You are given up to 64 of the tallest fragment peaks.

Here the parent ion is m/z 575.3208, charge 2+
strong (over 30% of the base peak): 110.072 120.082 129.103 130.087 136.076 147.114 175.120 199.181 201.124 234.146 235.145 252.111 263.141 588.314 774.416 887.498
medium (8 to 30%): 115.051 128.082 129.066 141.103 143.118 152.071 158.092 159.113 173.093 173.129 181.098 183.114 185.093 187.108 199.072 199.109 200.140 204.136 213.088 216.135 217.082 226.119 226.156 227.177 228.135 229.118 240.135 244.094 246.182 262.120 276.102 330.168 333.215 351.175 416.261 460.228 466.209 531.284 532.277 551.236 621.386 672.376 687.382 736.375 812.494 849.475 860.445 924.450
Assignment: YVLSVGDAVAR
Estimated probability: 99%
Mods: none; Bonds covered: 6 of 10; Measured neutral mass: 1148.627 Da; Order not fixed by the main ion series: Y1-V2, G6-D7, A8-A10
Ion assignments: [(235.145, "a2"), (136.076, "immonium Y"), (887.498, "y9"), (175.120, "y1"), (774.416, "y8"), (263.141, "b2"), (588.314, "y6"), (416.261, "y4"), (687.382, "y7"), (244.094, "int(GDA)"), (158.092, "y1-NH3")]

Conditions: Enzyme: trypsin. Fragment spectra were generated by HCD and measured on Q Exactive HF-X.